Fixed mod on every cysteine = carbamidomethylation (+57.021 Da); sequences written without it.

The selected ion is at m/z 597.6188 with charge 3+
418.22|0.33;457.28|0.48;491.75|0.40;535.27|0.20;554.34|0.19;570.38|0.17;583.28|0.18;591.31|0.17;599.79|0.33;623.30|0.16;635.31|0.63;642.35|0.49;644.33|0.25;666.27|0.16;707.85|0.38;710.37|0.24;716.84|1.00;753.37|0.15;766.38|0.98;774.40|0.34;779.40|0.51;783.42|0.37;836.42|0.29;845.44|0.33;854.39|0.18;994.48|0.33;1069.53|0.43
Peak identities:
m/z 845.44: y8
m/z 491.75: y9++ +H
m/z 1069.53: y10 +S
m/z 535.27: y10++
m/z 599.79: y11++ +E
m/z 635.31: y12++ +A
m/z 716.84: y13++ +Y
m/z 766.38: y14++ +V
Possible identities: {"CVVYAESHDQALVGDK": 0.90}
Explained intensity: 45%
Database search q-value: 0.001

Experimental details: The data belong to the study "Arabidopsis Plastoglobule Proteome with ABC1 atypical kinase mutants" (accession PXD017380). Taxonomy: Arabidopsis thaliana. Sample conditions: strain: Col-0; time: 2.5 weeks growth; medium: soil, 16 hour photoperiod. Digestion of the proteins employed trypsin. The mass spectrometer used for acquisition was Q Exactive.